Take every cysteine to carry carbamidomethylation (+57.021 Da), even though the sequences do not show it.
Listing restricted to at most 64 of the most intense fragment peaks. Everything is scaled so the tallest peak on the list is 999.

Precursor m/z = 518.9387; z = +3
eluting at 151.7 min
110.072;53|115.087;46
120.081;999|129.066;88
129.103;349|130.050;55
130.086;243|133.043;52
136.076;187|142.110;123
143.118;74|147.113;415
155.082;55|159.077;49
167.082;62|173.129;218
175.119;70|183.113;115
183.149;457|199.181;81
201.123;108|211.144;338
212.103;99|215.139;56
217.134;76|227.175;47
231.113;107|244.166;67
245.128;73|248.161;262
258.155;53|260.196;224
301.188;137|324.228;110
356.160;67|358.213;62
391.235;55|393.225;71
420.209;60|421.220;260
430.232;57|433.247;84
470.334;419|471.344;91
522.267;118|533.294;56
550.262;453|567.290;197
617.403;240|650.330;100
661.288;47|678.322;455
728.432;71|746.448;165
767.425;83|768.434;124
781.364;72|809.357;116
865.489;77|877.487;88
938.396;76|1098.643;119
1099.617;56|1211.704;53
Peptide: RTYEQMEFPLLK (0.99)
Mods: none; Theoretical neutral mass: 1553.7912 Da; Explained intensity: 67%; Cleavages seen: 9 of 11; Source protein: Activity-dependent neuroprotector homeobox protein (ADNP, Q9H2P0); Organism: Homo sapiens; Observed mass: 1553.794 Da
Peaks accounted for:
Imm-F: 120.081
internal-PL-28: 183.149
b5: 678.322
b4: 550.262
y4: 470.334
y1: 147.113
y1-18: 129.103
internal-PL: 211.144
b3: 421.220
y1-17: 130.086
y5: 617.403
y2: 260.196
Imm-Y: 136.076
y6: 746.448
a4: 522.267
b6: 809.357
internal-PLL: 324.228
a5: 650.330
y7: 877.487
internal-LL-28: 199.181
b7: 938.396
internal-FP-28: 217.134
internal-FP: 245.128
a6: 781.364
y6-18: 728.432
a3: 393.225
internal-FPL: 358.213
b2: 258.155
internal-LL: 227.175

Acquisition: Derived from Homo sapiens. Sample conditions: material: cell line; strain: OVCAR3. Digestion of the proteins employed trypsin. Fragmentation method: HCD.